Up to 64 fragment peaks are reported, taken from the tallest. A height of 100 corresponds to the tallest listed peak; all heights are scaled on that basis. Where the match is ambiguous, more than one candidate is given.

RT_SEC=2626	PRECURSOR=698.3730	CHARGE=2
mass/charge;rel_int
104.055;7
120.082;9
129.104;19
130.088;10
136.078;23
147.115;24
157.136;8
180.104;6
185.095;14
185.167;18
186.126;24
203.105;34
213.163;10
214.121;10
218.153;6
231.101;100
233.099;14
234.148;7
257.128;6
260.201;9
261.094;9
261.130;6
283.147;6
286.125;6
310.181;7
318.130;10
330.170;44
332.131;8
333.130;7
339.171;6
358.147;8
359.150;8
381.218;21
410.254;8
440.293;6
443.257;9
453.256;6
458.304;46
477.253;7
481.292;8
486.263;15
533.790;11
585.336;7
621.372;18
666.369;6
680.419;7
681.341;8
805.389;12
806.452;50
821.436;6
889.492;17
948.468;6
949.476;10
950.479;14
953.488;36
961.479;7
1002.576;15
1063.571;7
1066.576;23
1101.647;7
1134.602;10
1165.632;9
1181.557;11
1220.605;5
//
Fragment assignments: 147.115: y1 +K; 260.201: y2 +L; 458.304: y4 +PT; 621.372: y5 +Y; 806.452: y7 +GQ; 953.488: y8 +M[Oxidation]; 477.253: y8 2+; 1066.576: y9 +L; 533.790: y9 2+; 231.101: b2 +TE; 330.170: b3 +V; 443.257: b4 +L; 129.104: y1-H2O; 130.088: y1-NH3; 440.293: y4-H2O; 889.492: y8-CH4SO; 1002.576: y9-CH4SO; 1101.647: y10-CH4SO; 203.105: a2; 666.369: precursor-CH4SO 2+; 185.167: int VL-CO; 213.163: int VL; 261.130: int LM[Oxidation]; 333.130: int M[Oxidation]GQ; 104.055: imm. M; 136.078: imm. Y
Possible sequences: {"TEVLM[Oxidation]GQYPTLK": 0.99}
Modifications: oxidation on M5
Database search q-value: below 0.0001
Observed mass: 1394.731 Da
Residues whose order the peaks leave open: T1-E2, G6-Q7, P9-T10

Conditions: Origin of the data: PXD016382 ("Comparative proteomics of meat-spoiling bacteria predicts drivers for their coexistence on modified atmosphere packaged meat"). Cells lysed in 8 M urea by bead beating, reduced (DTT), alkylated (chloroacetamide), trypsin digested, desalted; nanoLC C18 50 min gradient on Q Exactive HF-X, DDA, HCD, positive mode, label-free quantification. Protein cleavage by trypsin. Instrument: Q Exactive HF-X, HCD.